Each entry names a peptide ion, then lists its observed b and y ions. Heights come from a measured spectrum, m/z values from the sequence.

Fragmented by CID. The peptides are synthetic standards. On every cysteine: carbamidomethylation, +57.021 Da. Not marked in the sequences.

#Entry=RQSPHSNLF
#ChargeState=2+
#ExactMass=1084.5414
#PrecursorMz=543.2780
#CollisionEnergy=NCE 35
| m/z | Relative | ion |
| ----- | ----- | ----- |
| 166.086 | 2 | y1 |
| 235.130 | 1 | b4^2 |
| 279.170 | 3 | y2 |
| 285.167 | 2 | b2 |
| 303.659 | 6 | b5^2 |
| 309.156 | 1 | y5^2 |
| 347.175 | 5 | b6^2 |
| 372.199 | 8 | b3 |
| 393.213 | 1 | y3 |
| 401.198 | 1 | y7^2 |
| 404.196 | 72 | b7^2 |
| 460.738 | 100 | b8^2 |
| 465.227 | 1 | y8^2 |
| 469.252 | 6 | b4 |
| 480.245 | 3 | y4 |
| 606.311 | 20 | b5 |
| 617.304 | 2 | y5 |
| 693.343 | 7 | b6 |
| 714.357 | 6 | y6 |
| 801.389 | 1 | y7 |
| 807.386 | 3 | b7 |
| 920.470 | 2 | b8 |
| 929.448 | 1 | y8 |

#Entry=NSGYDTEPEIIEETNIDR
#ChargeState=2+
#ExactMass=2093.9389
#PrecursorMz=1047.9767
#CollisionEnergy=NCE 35
| m/z | Relative | ion |
| ----- | ----- | ----- |
| 290.146 | 1 | y2 |
| 403.230 | 1 | y3 |
| 422.167 | 2 | b4 |
| 517.273 | 5 | y4 |
| 537.194 | 5 | b5 |
| 616.312 | 1 | y10^2 |
| 618.321 | 8 | y5 |
| 638.242 | 2 | b6 |
| 664.838 | 2 | y11^2 |
| 729.360 | 1 | y12^2 |
| 747.363 | 10 | y6 |
| 767.284 | 16 | b7 |
| 779.883 | 1 | y13^2 |
| 837.397 | 1 | y14^2 |
| 864.337 | 1 | b8 |
| 876.406 | 27 | y7 |
| 918.929 | 1 | y15^2 |
| 947.439 | 5 | y16^2 |
| 989.490 | 27 | y8 |
| 993.380 | 3 | b9 |
| 1102.574 | 7 | y9 |
| 1106.464 | 8 | b10 |
| 1219.548 | 10 | b11 |
| 1231.616 | 1 | y10 |
| 1328.669 | 100 | y11 |
| 1348.590 | 3 | b12 |
| 1457.712 | 11 | y12 |
| 1477.633 | 3 | b13 |
| 1558.760 | 8 | y13 |
| 1578.681 | 2 | b14 |
| 1673.786 | 8 | y14 |
| 1692.724 | 1 | b15 |
| 1805.808 | 2 | b16 |
| 1836.850 | 1 | y15 |
| 1893.871 | 1 | y16 |
| 1920.834 | 1 | b17 |

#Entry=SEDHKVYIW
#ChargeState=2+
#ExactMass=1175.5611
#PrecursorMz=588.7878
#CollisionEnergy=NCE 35
| m/z | Relative | ion |
| ----- | ----- | ----- |
| 205.097 | 28 | y1 |
| 217.082 | 6 | b2 |
| 235.088 | 2 | b4^2 |
| 299.135 | 1 | b5^2 |
| 318.181 | 16 | y2 |
| 332.109 | 5 | b3 |
| 348.669 | 1 | b6^2 |
| 423.237 | 12 | y6^2 |
| 430.201 | 9 | b7^2 |
| 469.168 | 11 | b4 |
| 480.751 | 41 | y7^2 |
| 481.245 | 41 | y3 |
| 486.743 | 100 | b8^2 |
| 545.272 | 4 | y8^2 |
| 580.313 | 17 | y4 |
| 597.263 | 7 | b5 |
| 696.331 | 24 | b6 |
| 708.408 | 11 | y5 |
| 845.467 | 10 | y6 |
| 859.394 | 33 | b7 |
| 960.494 | 9 | y7 |
| 972.479 | 83 | b8 |
| 1089.536 | 1 | y8 |

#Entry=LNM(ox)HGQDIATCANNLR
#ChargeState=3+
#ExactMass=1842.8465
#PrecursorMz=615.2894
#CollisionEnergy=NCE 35
| m/z | Relative | ion |
| ----- | ----- | ----- |
| 175.119 | 1 | y1 |
| 228.134 | 2 | b2 |
| 285.129 | 1 | b5^2 |
| 288.203 | 7 | y2 |
| 294.167 | 1 | y5^2 |
| 349.158 | 1 | b6^2 |
| 374.182 | 16 | y6^2 |
| 375.170 | 2 | b3 |
| 402.246 | 7 | y3 |
| 406.671 | 11 | b7^2 |
| 424.706 | 36 | y7^2 |
| 460.224 | 18 | y8^2 |
| 463.213 | 49 | b8^2 |
| 498.732 | 44 | b9^2 |
| 512.229 | 5 | b4 |
| 516.289 | 37 | y4 |
| 549.256 | 29 | b10^2 |
| 569.250 | 100 | b5 |
| 574.280 | 4 | y10^2 |
| 587.326 | 57 | y5 |
| 629.271 | 9 | b11^2 |
| 638.309 | 2 | y11^2 |
| 664.790 | 17 | b12^2 |
| 697.309 | 4 | b6 |
| 721.811 | 8 | b13^2 |
| 735.349 | 26 | y13^2 |
| 747.357 | 51 | y6 |
| 778.833 | 15 | b14^2 |
| 808.867 | 4 | y14^2 |
| 812.336 | 27 | b7 |
| 835.375 | 14 | b15^2 |
| 848.404 | 56 | y7 |
| 919.441 | 66 | y8 |
| 925.420 | 33 | b8 |
| 996.457 | 25 | b9 |
| 1032.526 | 1 | y9 |
| 1097.504 | 4 | b10 |
| 1147.552 | 1 | y10 |
| 1257.535 | 1 | b11 |
| 1328.572 | 1 | b12 |

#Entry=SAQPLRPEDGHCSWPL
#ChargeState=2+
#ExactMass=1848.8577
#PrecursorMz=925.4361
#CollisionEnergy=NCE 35
| m/z | Relative | ion |
| ----- | ----- | ----- |
| 287.135 | 1 | b3 |
| 384.188 | 1 | b4 |
| 415.234 | 3 | y3 |
| 440.238 | 1 | b8^2 |
| 486.206 | 1 | y8^2 |
| 497.272 | 1 | b5 |
| 502.266 | 1 | y4 |
| 526.262 | 1 | b10^2 |
| 550.727 | 1 | y9^2 |
| 594.791 | 4 | b11^2 |
| 599.253 | 1 | y10^2 |
| 653.373 | 13 | b6 |
| 662.297 | 3 | y5 |
| 677.304 | 3 | y11^2 |
| 718.323 | 17 | b13^2 |
| 750.426 | 1 | b7 |
| 799.356 | 2 | y6 |
| 811.362 | 100 | b14^2 |
| 846.402 | 2 | y14^2 |
| 856.377 | 10 | y7 |
| 859.889 | 13 | b15^2 |
| 879.468 | 7 | b8 |
| 971.404 | 3 | y8 |
| 994.495 | 18 | b9 |
| 1051.517 | 1 | b10 |
| 1188.576 | 9 | b11 |
| 1197.499 | 10 | y10 |
| 1348.606 | 4 | b12 |
| 1353.600 | 4 | y11 |
| 1435.638 | 5 | b13 |
| 1563.737 | 4 | y13 |
| 1621.718 | 8 | b14 |

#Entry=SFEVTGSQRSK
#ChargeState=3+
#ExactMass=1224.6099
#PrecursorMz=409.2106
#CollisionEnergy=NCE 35
| m/z | Relative | ion |
| ----- | ----- | ----- |
| 147.113 | 1 | y1 |
| 234.145 | 1 | y2 |
| 235.108 | 9 | b2 |
| 259.656 | 1 | y4^2 |
| 303.172 | 1 | y5^2 |
| 331.683 | 1 | y6^2 |
| 364.150 | 2 | b3 |
| 382.206 | 4 | y7^2 |
| 390.246 | 1 | y3 |
| 431.741 | 13 | y8^2 |
| 463.219 | 1 | b4 |
| 496.262 | 100 | y9^2 |
| 496.743 | 100 | b9^2 |
| 518.305 | 1 | y4 |
| 540.259 | 1 | b10^2 |
| 564.266 | 1 | b5 |
| 569.796 | 4 | y10^2 |
| 605.337 | 1 | y5 |
| 621.288 | 1 | b6 |
| 662.358 | 1 | y6 |
| 708.320 | 1 | b7 |
| 763.406 | 1 | y7 |
| 862.474 | 1 | y8 |

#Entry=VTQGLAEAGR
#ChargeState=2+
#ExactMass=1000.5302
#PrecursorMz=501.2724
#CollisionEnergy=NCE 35
| m/z | Relative | ion |
| ----- | ----- | ----- |
| 175.119 | 8 | y1 |
| 201.123 | 17 | b2 |
| 232.140 | 10 | y2 |
| 252.132 | 1 | y5^2 |
| 303.178 | 41 | y3 |
| 308.674 | 2 | y6^2 |
| 329.182 | 11 | b3 |
| 337.185 | 1 | y7^2 |
| 386.203 | 17 | b4 |
| 401.214 | 100 | y8^2 |
| 432.220 | 42 | y4 |
| 451.738 | 38 | y9^2 |
| 503.257 | 1 | y5 |
| 570.325 | 16 | b6 |
| 616.341 | 17 | y6 |
| 673.363 | 83 | y7 |
| 699.367 | 8 | b7 |
| 770.404 | 7 | b8 |
| 801.421 | 45 | y8 |
| 827.426 | 5 | b9 |
| 902.469 | 5 | y9 |

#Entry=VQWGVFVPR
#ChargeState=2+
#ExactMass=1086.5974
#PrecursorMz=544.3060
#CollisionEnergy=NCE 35
| m/z | Relative | ion |
| ----- | ----- | ----- |
| 175.119 | 1 | y1 |
| 228.134 | 30 | b2 |
| 259.658 | 1 | y4^2 |
| 272.172 | 19 | y2 |
| 309.192 | 1 | y5^2 |
| 371.240 | 11 | y3 |
| 414.214 | 11 | b3 |
| 430.742 | 6 | y7^2 |
| 471.235 | 6 | b4 |
| 494.772 | 7 | y8^2 |
| 518.309 | 30 | y4 |
| 570.303 | 15 | b5 |
| 617.377 | 7 | y5 |
| 674.398 | 29 | y6 |
| 717.372 | 9 | b6 |
| 816.440 | 18 | b7 |
| 860.478 | 100 | y7 |
| 913.493 | 1 | b8 |
| 988.536 | 1 | y8 |

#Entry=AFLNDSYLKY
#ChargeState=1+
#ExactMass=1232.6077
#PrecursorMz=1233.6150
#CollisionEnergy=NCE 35
| m/z | Relative | ion |
| ----- | ----- | ----- |
| 423.260 | 11 | y3 |
| 446.240 | 9 | b4 |
| 561.267 | 27 | b5 |
| 586.324 | 30 | y4 |
| 648.299 | 8 | b6 |
| 673.356 | 59 | y5 |
| 788.383 | 20 | y6 |
| 811.362 | 77 | b7 |
| 902.425 | 36 | y7 |
| 924.446 | 100 | b8 |
| 1015.509 | 46 | y8 |
| 1052.541 | 100 | b9 |
| 1162.578 | 8 | y9 |

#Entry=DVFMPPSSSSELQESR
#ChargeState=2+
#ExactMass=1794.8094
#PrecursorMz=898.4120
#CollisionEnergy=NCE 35
| m/z | Relative | ion |
| ----- | ----- | ----- |
| 262.151 | 1 | y2 |
| 362.171 | 11 | b3 |
| 391.194 | 1 | y3 |
| 468.225 | 1 | y8^2 |
| 493.212 | 6 | b4 |
| 519.252 | 1 | y4 |
| 555.257 | 1 | y10^2 |
| 590.264 | 1 | b5 |
| 603.784 | 1 | y11^2 |
| 632.336 | 2 | y5 |
| 652.310 | 100 | y12^2 |
| 687.317 | 1 | b6 |
| 717.830 | 11 | y13^2 |
| 761.379 | 1 | y6 |
| 774.349 | 1 | b7 |
| 791.364 | 8 | y14^2 |
| 840.898 | 1 | y15^2 |
| 848.411 | 1 | y7 |
| 861.381 | 2 | b8 |
| 935.443 | 2 | y8 |
| 948.413 | 1 | b9 |
| 1022.475 | 2 | y9 |
| 1035.445 | 1 | b10 |
| 1109.507 | 1 | y10 |
| 1164.488 | 1 | b11 |
| 1206.560 | 3 | y11 |
| 1277.572 | 1 | b12 |
| 1303.612 | 42 | y12 |
| 1405.630 | 1 | b13 |
| 1434.653 | 1 | y13 |
| 1534.673 | 1 | b14 |
| 1581.721 | 1 | y14 |
| 1621.705 | 1 | b15 |

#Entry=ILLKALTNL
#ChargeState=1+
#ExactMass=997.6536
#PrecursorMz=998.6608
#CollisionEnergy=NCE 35
| m/z | Relative | ion |
| ----- | ----- | ----- |
| 340.259 | 4 | b3 |
| 460.277 | 1 | y4 |
| 468.354 | 13 | b4 |
| 531.314 | 2 | y5 |
| 539.392 | 48 | b5 |
| 652.476 | 100 | b6 |
| 659.409 | 36 | y6 |
| 753.523 | 98 | b7 |
| 772.493 | 49 | y7 |
| 867.566 | 93 | b8 |
| 885.577 | 30 | y8 |

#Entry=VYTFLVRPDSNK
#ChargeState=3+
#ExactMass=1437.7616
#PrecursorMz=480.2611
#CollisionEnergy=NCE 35
| m/z | Relative | ion |
| ----- | ----- | ----- |
| 147.113 | 4 | y1 |
| 174.598 | 1 | y3^2 |
| 232.111 | 1 | y4^2 |
| 261.156 | 2 | y2 |
| 263.139 | 100 | b2 |
| 280.637 | 2 | y5^2 |
| 348.188 | 18 | y3 |
| 358.688 | 12 | y6^2 |
| 364.187 | 21 | b3 |
| 440.258 | 20 | b7^2 |
| 463.215 | 20 | y4 |
| 511.255 | 2 | b4 |
| 546.298 | 5 | b9^2 |
| 560.267 | 33 | y5 |
| 624.339 | 8 | b5 |
| 646.835 | 9 | b11^2 |
| 670.354 | 87 | y11^2 |
| 716.369 | 2 | y6 |
| 723.408 | 3 | b6 |
| 815.437 | 1 | y7 |
| 879.509 | 1 | b7 |
| 928.521 | 1 | y8 |
| 976.561 | 1 | b8 |
| 1075.589 | 1 | y9 |
| 1176.637 | 1 | y10 |
| 1178.620 | 1 | b10 |